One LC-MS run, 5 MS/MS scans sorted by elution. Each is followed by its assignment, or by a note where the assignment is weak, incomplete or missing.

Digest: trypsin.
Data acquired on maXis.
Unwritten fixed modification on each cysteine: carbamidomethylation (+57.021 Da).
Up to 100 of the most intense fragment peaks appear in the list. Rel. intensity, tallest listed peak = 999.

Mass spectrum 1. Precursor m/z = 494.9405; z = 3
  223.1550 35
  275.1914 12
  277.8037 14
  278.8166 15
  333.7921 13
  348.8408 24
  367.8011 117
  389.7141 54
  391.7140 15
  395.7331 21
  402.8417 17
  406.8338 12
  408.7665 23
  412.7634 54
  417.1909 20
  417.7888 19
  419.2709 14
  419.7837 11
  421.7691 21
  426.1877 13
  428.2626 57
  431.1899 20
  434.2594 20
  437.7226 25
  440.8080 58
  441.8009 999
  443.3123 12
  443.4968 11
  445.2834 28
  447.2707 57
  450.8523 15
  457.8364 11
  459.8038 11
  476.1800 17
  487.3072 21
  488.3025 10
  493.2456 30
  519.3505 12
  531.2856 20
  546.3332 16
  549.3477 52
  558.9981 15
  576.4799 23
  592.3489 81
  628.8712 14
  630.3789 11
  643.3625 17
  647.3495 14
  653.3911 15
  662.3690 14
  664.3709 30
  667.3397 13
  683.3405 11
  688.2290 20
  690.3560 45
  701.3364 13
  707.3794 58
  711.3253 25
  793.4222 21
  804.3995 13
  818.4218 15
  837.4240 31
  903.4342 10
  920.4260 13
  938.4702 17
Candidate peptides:
1. HIPVVTEDFK[Carbamyl]VR, tentative, 40%
Measured neutral mass: 1481.800 Da
Annotated peaks: 223.1550 a2+, 419.2709 a4+, 428.2626 y3-NH3+, 445.2834 y3+, 447.2707 b4+, 546.3332 b5+, 592.3489 y4+, 664.3709 y11-H2O++, 690.3560 y5-NH3+, 707.3794 y5+, 920.4260 y7-NH3+

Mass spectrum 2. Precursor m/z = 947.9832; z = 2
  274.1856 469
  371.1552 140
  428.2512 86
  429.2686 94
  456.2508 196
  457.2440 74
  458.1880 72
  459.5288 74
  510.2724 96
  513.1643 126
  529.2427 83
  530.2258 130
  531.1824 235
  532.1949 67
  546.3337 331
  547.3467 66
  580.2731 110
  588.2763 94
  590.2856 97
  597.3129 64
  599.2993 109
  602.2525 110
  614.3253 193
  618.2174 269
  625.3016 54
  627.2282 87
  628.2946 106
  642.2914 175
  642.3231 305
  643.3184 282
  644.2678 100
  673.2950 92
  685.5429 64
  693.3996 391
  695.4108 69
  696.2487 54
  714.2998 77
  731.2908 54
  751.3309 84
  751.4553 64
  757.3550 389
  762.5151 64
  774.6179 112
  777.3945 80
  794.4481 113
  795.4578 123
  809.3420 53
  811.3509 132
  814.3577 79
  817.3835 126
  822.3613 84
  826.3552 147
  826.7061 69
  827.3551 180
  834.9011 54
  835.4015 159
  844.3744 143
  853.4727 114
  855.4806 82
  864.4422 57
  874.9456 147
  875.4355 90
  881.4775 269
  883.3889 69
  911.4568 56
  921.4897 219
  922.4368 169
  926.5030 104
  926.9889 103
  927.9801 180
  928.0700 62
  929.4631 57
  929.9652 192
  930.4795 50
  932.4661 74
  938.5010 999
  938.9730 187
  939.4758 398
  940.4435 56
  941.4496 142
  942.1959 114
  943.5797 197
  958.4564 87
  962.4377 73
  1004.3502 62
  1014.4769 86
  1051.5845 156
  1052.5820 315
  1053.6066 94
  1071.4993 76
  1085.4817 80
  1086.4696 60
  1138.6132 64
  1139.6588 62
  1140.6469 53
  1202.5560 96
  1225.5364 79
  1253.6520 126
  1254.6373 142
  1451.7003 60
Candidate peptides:
1. LLDNWDSLGSTFTK[Carbamyl]VR, fairly confident, 85%
Mass error: -3.5 ppm | Cleavages seen: 12 of 15 | Measured neutral mass: 1893.952 Da | Order not shown by the fragments: T13-K14, V15-R16
Annotated peaks: 274.1856 y2+, 428.2512 a4+, 456.2508 b4+, 531.1824 internal DNWD, 546.3337 y4+, 614.3253 a5+, 625.3016 b5-NH3+, 642.3231 b5+, 693.3996 y5+, 757.3550 b6+, 777.3945 y13++, 794.4481 y6+, 827.3551 b7-NH3+, 834.9011 y14++, 844.3744 b7+, 864.4422 y7-NH3+, 881.4775 y7+, 921.4897 y8-NH3+, 938.5010 y8+, 938.9730 p-H2O++, 939.4758 p-NH3++, 940.4435 b8-NH3+, 1014.4769 b9+, 1051.5845 y9+, 1138.6132 y10+, 1202.5560 b11+, 1253.6520 y11+

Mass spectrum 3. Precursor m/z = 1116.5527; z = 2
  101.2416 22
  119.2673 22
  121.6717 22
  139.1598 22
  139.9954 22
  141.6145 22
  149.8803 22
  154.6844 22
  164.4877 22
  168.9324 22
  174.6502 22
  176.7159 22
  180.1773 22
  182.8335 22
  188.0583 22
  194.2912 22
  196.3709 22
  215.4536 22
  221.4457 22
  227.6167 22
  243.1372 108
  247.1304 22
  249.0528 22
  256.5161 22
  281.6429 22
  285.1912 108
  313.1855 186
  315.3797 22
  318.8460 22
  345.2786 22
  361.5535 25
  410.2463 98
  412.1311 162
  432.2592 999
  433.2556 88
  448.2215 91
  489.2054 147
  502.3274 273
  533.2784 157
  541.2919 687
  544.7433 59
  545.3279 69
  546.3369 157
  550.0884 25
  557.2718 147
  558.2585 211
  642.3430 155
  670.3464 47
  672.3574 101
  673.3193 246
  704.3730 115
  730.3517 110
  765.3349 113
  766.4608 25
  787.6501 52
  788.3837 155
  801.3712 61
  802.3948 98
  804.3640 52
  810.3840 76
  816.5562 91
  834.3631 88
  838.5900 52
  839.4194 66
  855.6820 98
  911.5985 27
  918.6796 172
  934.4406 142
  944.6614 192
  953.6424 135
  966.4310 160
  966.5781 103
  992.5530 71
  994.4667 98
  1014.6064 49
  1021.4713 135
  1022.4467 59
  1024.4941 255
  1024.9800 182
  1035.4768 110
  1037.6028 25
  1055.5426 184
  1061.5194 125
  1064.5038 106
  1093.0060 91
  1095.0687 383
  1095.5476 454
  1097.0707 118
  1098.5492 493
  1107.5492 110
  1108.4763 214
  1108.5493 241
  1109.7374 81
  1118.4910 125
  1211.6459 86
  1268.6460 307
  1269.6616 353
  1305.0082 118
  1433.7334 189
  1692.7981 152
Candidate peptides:
1. IAQDLEMYGINYFEIKNK[Carbamyl], fairly confident, 90%
Mass error: -1.1 ppm | Cleavages seen: 9 of 17 | Measured neutral mass: 2231.091 Da | Order not shown by the fragments: I1-A2, D4-L5, N11-I15, K16-K18
Annotated peaks: 285.1912 a3+, 313.1855 b3+, 432.2592 y3+, 448.2215 internal YGIN, 541.2919 b5+, 642.3430 a6+, 670.3464 b6+, 801.3712 b7+, 1021.4713 b9+, 1024.4941 y16++, 1098.5492 y8+, 1107.5492 p-H2O++, 1211.6459 y9+, 1268.6460 y10+

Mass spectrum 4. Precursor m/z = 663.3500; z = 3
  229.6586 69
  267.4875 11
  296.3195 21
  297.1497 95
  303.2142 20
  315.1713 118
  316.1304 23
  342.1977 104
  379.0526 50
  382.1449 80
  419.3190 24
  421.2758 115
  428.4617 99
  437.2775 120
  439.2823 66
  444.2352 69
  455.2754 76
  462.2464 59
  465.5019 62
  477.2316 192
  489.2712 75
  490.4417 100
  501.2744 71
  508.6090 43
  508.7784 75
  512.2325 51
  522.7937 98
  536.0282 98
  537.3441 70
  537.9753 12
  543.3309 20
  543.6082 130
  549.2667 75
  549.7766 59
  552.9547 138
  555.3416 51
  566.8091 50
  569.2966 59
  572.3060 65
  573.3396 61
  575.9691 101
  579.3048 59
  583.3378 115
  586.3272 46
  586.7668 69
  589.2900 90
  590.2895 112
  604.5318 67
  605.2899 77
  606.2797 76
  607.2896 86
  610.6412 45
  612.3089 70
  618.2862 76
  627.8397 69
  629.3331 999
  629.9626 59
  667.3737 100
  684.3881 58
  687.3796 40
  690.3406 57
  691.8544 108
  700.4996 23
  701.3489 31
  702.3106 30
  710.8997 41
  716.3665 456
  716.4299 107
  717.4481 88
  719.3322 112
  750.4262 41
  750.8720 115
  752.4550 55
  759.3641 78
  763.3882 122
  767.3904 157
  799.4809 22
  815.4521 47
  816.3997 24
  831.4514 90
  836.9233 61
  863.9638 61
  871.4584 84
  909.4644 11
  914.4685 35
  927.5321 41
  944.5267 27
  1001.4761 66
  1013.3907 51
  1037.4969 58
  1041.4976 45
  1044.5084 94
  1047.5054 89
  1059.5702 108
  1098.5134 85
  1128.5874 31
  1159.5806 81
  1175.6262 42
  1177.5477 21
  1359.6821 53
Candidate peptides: not identified
Measured neutral mass: 1987.028 Da

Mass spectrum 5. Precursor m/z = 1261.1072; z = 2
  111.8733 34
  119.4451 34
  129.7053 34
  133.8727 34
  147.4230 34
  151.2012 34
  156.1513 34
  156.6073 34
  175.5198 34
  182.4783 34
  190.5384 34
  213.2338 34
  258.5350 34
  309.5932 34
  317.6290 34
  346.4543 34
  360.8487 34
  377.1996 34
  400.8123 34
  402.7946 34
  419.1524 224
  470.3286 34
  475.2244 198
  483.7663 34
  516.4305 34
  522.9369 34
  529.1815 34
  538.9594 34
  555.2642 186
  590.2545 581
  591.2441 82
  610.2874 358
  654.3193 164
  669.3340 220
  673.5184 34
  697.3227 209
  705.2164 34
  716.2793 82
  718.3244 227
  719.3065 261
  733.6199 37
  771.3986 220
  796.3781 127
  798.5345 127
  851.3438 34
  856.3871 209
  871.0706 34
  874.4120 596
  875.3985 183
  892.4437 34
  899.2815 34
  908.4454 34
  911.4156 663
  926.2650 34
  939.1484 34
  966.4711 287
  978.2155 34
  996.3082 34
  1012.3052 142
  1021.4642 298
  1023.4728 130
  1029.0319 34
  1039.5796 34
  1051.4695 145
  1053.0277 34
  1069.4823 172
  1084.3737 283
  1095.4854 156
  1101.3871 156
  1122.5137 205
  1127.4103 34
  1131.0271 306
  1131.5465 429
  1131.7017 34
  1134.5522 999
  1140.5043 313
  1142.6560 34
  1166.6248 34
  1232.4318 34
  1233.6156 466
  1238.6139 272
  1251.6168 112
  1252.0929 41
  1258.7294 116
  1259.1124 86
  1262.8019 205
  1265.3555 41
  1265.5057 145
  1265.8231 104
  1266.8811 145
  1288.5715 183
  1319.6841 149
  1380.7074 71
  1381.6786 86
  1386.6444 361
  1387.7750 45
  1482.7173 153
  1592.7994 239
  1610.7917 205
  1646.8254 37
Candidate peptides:
1. FLYGESVDGTAFVIFGVQDGDQR as its M+1 isotope, confident, 99%
Cleavages seen: 13 of 22 | Measured neutral mass: 2520.200 Da (M+1 peak) | Order not shown by the fragments: F1-E5, G9-T10, G16-V17, G20-R23
Annotated peaks: 475.2244 y4+, 590.2545 y5+, 610.2874 b5+, 697.3227 b6+, 718.3244 y6+, 796.3781 b7+, 856.3871 y8-H2O+, 874.4120 y8+, 911.4156 b8+, 1021.4642 y9+, 1051.4695 b10-H2O+, 1069.4823 b10+, 1122.5137 b11-H2O+, 1134.5522 y10+, 1140.5043 b11+, 1233.6156 y11+, 1251.6168 p-H2O++, 1252.0929 p-NH3++, 1380.7074 y12+, 1386.6444 b13+, 1592.7994 y15-NH3+, 1646.8254 b15+